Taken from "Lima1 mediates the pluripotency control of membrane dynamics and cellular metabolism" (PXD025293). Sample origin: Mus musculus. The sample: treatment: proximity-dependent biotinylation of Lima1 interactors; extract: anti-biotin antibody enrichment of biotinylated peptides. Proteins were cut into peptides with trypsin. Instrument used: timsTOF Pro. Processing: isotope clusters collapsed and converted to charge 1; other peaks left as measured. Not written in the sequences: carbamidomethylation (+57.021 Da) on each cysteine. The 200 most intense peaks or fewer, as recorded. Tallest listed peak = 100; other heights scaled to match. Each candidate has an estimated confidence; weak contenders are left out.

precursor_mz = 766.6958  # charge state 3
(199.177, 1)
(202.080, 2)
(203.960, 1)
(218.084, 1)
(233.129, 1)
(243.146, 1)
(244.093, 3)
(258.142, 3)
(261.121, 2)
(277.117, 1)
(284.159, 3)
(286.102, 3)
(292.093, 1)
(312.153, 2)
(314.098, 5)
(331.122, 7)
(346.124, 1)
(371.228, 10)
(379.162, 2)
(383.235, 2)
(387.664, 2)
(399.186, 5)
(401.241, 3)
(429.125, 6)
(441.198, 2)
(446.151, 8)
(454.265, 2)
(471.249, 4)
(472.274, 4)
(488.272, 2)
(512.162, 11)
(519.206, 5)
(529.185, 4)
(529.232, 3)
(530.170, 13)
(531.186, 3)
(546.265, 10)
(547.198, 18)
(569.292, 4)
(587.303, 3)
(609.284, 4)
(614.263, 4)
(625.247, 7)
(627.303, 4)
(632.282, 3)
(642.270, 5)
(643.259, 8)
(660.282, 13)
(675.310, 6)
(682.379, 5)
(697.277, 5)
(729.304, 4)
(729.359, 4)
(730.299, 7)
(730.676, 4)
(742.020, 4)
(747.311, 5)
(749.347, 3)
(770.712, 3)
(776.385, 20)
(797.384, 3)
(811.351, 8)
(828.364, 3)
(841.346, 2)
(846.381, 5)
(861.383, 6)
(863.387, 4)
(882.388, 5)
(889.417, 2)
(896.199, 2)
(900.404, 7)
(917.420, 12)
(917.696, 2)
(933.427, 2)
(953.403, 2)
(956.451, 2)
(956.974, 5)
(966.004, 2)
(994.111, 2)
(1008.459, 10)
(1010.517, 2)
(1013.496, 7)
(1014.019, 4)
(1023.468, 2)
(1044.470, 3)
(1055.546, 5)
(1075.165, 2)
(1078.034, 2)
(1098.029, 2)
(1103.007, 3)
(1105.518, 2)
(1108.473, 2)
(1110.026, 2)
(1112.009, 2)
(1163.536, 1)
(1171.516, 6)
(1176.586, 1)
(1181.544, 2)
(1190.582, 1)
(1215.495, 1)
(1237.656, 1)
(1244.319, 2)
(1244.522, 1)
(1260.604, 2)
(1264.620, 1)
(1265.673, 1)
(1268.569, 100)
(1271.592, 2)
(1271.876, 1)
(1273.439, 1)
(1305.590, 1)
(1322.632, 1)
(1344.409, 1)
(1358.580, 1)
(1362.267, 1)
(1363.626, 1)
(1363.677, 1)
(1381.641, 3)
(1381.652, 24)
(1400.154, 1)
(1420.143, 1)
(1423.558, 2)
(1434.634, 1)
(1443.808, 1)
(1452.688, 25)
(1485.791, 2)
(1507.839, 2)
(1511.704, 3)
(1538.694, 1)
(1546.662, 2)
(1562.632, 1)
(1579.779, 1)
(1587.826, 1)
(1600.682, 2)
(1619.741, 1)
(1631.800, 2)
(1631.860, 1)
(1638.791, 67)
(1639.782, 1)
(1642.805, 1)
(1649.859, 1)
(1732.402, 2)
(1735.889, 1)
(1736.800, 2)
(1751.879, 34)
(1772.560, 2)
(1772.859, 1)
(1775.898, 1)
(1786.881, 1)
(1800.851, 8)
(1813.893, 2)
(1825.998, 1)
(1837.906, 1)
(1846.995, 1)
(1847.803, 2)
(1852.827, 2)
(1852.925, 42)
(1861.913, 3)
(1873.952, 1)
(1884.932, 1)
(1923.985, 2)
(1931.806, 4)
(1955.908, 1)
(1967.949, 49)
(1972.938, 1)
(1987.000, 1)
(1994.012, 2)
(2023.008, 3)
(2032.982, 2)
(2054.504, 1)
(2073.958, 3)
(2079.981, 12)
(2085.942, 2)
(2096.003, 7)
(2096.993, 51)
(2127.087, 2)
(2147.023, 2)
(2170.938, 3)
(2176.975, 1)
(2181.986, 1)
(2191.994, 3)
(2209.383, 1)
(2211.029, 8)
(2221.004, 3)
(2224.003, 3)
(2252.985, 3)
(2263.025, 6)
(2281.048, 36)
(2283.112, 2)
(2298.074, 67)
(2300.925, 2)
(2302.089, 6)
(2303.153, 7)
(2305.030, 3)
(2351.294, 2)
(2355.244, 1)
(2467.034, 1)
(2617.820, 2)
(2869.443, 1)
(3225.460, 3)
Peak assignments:
202.080 b2+
233.129 internal PY-CO
244.093 internal NE
258.142 internal SVA
261.121 internal PY
314.098 b3-NH3+
331.122 b3+
346.124 internal EDT
371.228 internal LSVA
401.241 internal TLSV
429.125 b4-NH3+
446.151 b4+
519.206 a5+
529.185 b5-H2O+
530.170 b5-NH3+
546.265 y4+
547.198 b5+
642.270 b6-H2O+
643.259 b6-NH3+
660.282 b6+
675.310 y5+
729.304 b7-H2O+
747.311 b7+
776.385 y12++
828.364 b8-H2O+
846.381 b8+
861.383 y6+
917.420 b9+
1008.459 y7+
1171.516 y8+
1268.569 y9+
1381.652 y10+
1452.688 y11+
1638.791 y13+
1639.782 y13+ M+1
1751.879 y14+
1852.925 y15+
1967.949 y16+
2079.981 y17-NH3+
2096.993 y17+
2211.029 y18+
2298.074 parent+
Proposed peptides:
1. SNEDTLSVALPYFWEHFDK [99%]
Modified residues: none
Precursor mass error: +0.7 ppm
Neutral mass: 2297.066 Da
Order taken from the database: H16-K19